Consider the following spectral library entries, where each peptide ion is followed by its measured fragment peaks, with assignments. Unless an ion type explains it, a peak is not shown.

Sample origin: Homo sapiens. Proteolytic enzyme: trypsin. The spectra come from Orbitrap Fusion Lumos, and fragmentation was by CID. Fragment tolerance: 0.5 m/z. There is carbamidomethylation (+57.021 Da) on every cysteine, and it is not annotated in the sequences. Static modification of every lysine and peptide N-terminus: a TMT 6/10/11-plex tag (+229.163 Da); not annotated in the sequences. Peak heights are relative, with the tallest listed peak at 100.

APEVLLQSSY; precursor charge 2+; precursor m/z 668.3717
356.16 [30] (y(3))
370.23 [15] (a(2))
466.25 [10] (y(4)-H2O)
484.26 [33] (y(4))
597.37 [38] (y(5))
626.47 [37] (b(4))
659.56 [100] (precursor-H2O 2+)
710.42 [19] (y(6))
739.51 [77] (b(5))
852.64 [97] (b(6))
980.63 [90] (b(7))
1035.56 [14] (y(9))
1067.67 [20] (b(8))
Conf.: almost certain

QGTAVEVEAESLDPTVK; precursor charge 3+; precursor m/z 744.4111
337.29 [12] (y(4) 2+)
376.31 [21] (y(1))
394.95 [2] (y(5) 2+)
475.41 [5] (y(2))
516.28 [5] (b(3))
522.36 [9] (b(8) 2+)
557.89 [24] (b(9) 2+)
576.45 [4] (y(3))
587.37 [2] (b(4))
613.50 [2] (b(10)-H2O 2+)
622.40 [28] (b(10) 2+)
655.60 [6] (y(4)-H2O)
656.93 [51] (b(11)-H2O 2+)
665.95 [26] (b(11) 2+)
673.54 [73] (y(4))
674.58 [3] (y(4) iso1)
686.47 [6] (b(5))
713.52 [100] (b(12)-H2O 2+)
722.54 [13] (b(12) 2+)
770.78 [9] (b(13)-H2O 2+)
780.01 [7] (b(13) 2+)
788.57 [75] (y(5))
789.52 [6] (y(5) iso1)
815.43 [6] (b(6))
828.49 [3] (b(14) 2+)
870.09 [2] (b(15)-H2O 2+)
878.98 [2] (b(15) 2+)
901.60 [9] (y(6))
902.50 [1] (y(6) iso1)
914.55 [14] (b(7))
919.62 [43] (b(16)-H2O 2+)
928.66 [9] (b(16) 2+ or y(16)-H2O 2+)
988.61 [5] (y(7))
1043.62 [13] (b(8))
1044.53 [2] (b(8) iso1)
1114.62 [5] (b(9))
1117.68 [2] (y(8))
1243.75 [4] (b(10))
1312.72 [5] (b(11)-H2O)
1443.84 [2] (b(12))
1558.83 [10] (b(13))
1559.75 [2] (b(13) iso1)
Conf.: almost certain